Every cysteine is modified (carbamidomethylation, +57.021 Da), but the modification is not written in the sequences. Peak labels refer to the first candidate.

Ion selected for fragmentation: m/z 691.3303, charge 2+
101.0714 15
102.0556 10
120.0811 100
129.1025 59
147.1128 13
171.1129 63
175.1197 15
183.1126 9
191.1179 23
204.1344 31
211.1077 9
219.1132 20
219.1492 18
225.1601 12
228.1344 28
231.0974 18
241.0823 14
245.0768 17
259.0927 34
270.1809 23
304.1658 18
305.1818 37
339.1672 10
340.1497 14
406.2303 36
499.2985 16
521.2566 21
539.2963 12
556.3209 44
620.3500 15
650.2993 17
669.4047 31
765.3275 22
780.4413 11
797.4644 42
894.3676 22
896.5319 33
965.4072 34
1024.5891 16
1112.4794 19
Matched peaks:
* 102.0556 = Imm-E
* 120.0811 = Imm-F
* 129.1025 = y1-H2O
* 147.1128 = y1
* 171.1129 = b2
* 191.1179 = int FA-CO
* 204.1344 = y2
* 219.1132 = int FA
* 245.0768 = int ED
* 270.1809 = b3
* 304.1658 = int GVF
* 305.1818 = y3
* 406.2303 = y4
* 521.2566 = y5
* 650.2993 = y6
* 765.3275 = y7
* 894.3676 = y8
* 965.4072 = y9
* 1112.4794 = y10
Candidates:
1) IGVFAEDEDTTGK - 0.99
Modified residues: none
Chemical formula: C59H92N14O24
Calculated monoisotopic mass: 1380.6409 Da
Mass error: +3.7 ppm
Intensity explained: 58%
Bonds covered: 11 of 12
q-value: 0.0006
Protein match: Calcium-transporting ATPase sarcoplasmic/endoplasmic reticulum type (SERCA, P22700)
Observed mass: 1380.646 Da
Order not fixed by the main ion series: I1-G2
Probably mixed in: EEVQVQLGPQVR, charge 2, m/z 691.38; its peaks: y1 175.1197, b2 259.0927, y4 499.2985, y5 556.3209, y6 669.4047, y7 797.4644, y8 896.5319, y9 1024.5891

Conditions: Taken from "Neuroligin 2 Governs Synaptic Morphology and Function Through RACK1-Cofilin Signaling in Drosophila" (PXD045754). Species of origin: Drosophila melanogaster. Conditions of this sample: extract: affinity pull-down. Digestion protease: trypsin. The peptide ions were fragmented by HCD; the mass spectrometer was Q Exactive.